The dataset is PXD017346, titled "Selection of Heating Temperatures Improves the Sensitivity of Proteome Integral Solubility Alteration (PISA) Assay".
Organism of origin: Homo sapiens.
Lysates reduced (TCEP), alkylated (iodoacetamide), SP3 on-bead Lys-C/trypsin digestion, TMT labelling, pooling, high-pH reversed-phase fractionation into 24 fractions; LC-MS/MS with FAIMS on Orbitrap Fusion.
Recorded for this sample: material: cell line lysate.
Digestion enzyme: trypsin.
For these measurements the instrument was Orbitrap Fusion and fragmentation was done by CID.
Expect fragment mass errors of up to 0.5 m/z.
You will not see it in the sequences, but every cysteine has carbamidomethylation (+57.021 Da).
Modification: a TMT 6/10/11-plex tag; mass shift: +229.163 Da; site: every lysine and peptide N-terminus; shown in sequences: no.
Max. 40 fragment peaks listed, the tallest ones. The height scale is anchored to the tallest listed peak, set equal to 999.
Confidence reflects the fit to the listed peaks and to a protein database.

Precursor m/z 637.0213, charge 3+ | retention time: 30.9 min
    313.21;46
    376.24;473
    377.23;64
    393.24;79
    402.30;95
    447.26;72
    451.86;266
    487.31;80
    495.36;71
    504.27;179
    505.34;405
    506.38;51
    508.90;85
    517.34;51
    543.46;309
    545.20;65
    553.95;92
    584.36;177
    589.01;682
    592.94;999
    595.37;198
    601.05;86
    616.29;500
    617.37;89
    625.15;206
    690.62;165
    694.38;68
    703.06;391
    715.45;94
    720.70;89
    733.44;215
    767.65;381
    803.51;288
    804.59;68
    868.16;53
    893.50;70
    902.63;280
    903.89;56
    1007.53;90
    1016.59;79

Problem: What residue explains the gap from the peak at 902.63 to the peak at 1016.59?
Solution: A residue mass of 114.04, that of asparagine (N), matches the observed gap of 113.96.

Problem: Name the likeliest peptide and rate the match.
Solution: YPSIIVNCVEEK 0.99

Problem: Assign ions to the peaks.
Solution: [(376.24, "y_1"), (505.34, "y_2"), (733.44, "y_4"), (893.50, "y_5"), (447.26, "y_5^2"), (1007.53, "y_6"), (504.27, "y_6^2"), (553.95, "y_7^2"), (393.24, "b_1"), (803.51, "b_5"), (402.30, "b_5^2"), (902.63, "b_6"), (451.86, "b_6^2"), (1016.59, "b_7"), (508.90, "b_7^2"), (589.01, "b_8^2"), (703.06, "b_10^2"), (767.65, "b_11^2"), (487.31, "y_2-H2O"), (715.45, "y_4-H2O"), (495.36, "y_6-H2O^2"), (377.23, "y_1 isotope"), (506.38, "y_2 isotope"), (804.59, "b_5 isotope")]

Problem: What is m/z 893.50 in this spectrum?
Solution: The peak at m/z 893.50 is assigned to y_5, which represents the last 5 residues (CVEEK), charge 1+.

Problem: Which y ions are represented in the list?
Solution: y1, y2, y4, y5, y6 and y7.

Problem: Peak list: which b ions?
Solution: b1, b5, b6, b7, b8, b10 and b11.